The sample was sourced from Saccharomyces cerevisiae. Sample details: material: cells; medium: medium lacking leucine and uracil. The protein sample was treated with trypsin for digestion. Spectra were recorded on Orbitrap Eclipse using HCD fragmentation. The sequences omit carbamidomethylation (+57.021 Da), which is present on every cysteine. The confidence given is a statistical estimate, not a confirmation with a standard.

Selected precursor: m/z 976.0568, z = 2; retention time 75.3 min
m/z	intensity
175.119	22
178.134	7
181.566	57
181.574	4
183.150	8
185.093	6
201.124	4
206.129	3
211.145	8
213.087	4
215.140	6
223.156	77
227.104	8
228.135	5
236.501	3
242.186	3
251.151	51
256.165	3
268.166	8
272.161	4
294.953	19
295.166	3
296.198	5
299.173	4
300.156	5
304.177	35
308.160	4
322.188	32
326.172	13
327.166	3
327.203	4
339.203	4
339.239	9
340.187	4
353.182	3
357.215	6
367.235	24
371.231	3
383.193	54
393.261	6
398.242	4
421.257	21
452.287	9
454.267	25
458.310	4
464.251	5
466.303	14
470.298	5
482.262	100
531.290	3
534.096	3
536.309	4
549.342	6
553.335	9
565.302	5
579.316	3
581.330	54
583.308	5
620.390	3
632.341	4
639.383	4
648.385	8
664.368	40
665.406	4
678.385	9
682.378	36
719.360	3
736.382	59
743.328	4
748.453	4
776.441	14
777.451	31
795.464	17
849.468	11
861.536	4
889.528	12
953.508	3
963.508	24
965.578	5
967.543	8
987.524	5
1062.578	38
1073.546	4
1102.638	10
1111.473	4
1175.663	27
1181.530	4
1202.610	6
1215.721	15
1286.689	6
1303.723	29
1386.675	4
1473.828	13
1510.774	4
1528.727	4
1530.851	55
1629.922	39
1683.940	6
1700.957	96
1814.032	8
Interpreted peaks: 175.119 y1, 183.150 internal IP-CO, 185.093 internal PS, 211.145 internal IP, 223.156 a2, 228.135 internal GK[+42.0106], 251.151 b2, 299.173 internal K[+42.0106]Q, 304.177 b3-H2O, 322.188 b3, 327.203 internal VGK[+42.0106], 393.261 a4, 398.242 internal AVGK[+42.0106], 421.257 b4, 482.262 y8(2+), 620.390 a6, 648.385 b6, 719.360 y6-NH3, 736.382 y6, 748.453 a7, 776.441 b7, 849.468 y7, 861.536 a8, 889.528 b8, 963.508 y8, 967.543 precursor-NH3(2+), 1062.578 y9, 1102.638 b10, 1175.663 y10, 1215.721 b11, 1286.689 y11-NH3, 1303.723 y11, 1473.828 y12, 1530.851 y13, 1629.922 y14, 1683.940 y15-NH3, 1700.957 y15, 1814.032 y16
Proposed peptide: HIAVGK[+42.0106]QIVNIPSFMVR [99%]
Modifications: acetylation on K6
Formula: C89H147N25O22S
Intensity explained: 59%
Neutral mass: 1950.099 Da
Stretches of unproven order: P12-V16